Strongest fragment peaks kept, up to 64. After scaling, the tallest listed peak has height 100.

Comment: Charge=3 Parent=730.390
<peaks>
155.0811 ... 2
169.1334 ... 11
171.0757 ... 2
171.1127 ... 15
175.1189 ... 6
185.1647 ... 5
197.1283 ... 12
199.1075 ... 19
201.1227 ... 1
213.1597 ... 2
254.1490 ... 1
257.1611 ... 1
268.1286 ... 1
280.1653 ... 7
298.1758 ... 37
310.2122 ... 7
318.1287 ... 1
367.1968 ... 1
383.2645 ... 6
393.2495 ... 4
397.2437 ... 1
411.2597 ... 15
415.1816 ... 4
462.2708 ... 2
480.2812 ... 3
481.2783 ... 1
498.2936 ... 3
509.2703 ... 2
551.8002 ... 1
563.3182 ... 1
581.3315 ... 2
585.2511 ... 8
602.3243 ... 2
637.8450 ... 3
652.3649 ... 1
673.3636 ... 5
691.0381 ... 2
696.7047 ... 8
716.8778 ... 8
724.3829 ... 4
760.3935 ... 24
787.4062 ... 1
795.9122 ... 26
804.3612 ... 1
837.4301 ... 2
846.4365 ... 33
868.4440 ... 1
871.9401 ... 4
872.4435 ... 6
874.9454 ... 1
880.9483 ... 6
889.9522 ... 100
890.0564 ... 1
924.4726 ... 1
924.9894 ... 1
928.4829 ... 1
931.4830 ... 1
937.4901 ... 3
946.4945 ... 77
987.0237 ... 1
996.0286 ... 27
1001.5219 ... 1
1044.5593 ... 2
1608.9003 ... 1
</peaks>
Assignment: TPVLSTASSAATRPSASTSAAVR
Match confidence: 99%
Mods: none
Formula: C90H157N29O34
Theoretical neutral mass: 2188.1448 Da
Explained intensity: 91%
Backbone bonds with an ion: 14 of 22
Measured neutral mass: 2188.148 Da
Stretches of unproven order: P14-V22
Assignments: 175.1189 y1 +R, 946.4945 y10, 551.8002 y11(2+) +R, 602.3243 y12(2+) +T, 637.8450 y13(2+) +A, 673.3636 y14(2+) +A, 716.8778 y15(2+) +S, 760.3935 y16(2+) +S, 795.9122 y17(2+) +A, 846.4365 y18(2+) +T, 889.9522 y19(2+) +S, 996.0286 y21(2+) +VL, 1044.5593 y22(2+) +P, 696.7047 y22(3+), 199.1075 b2 +TP, 298.1758 b3 +V, 411.2597 b4 +L, 498.2936 b5 +S, 257.1611 y2-NH3, 928.4829 y10-H2O, 787.4062 y17-NH3(2+), 837.4301 y18-H2O(2+), 880.9483 y19-H2O(2+), 937.4901 y20-H2O(2+), 987.0237 y21-H2O(2+), 280.1653 b3-H2O, 393.2495 b4-H2O, 480.2812 b5-H2O, 581.3315 b6-H2O, 652.3649 b7-H2O, 171.1127 a2, 383.2645 a4, 724.3829 p-H2O(3+), 169.1334 int PV-CO, 185.1647 int VL-CO, 197.1283 int PV, 201.1227 int LS, 213.1597 int VL, 310.2122 int PVL, 397.2437 int PVLS

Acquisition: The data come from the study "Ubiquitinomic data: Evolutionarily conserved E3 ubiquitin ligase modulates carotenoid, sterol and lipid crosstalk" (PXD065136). The sample under study is from Phaffia rhodozyma. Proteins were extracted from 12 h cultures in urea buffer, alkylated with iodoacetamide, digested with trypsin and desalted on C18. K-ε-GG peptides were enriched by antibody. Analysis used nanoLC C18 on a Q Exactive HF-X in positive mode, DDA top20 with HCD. Sample conditions: strain: CBS 6938; material: cells; time: 12 h culture; extract: K-ε-GG ubiquitin remnant peptide enrichment. Protein cleavage by trypsin. Instrument: Q Exactive HF-X; fragmentation: HCD.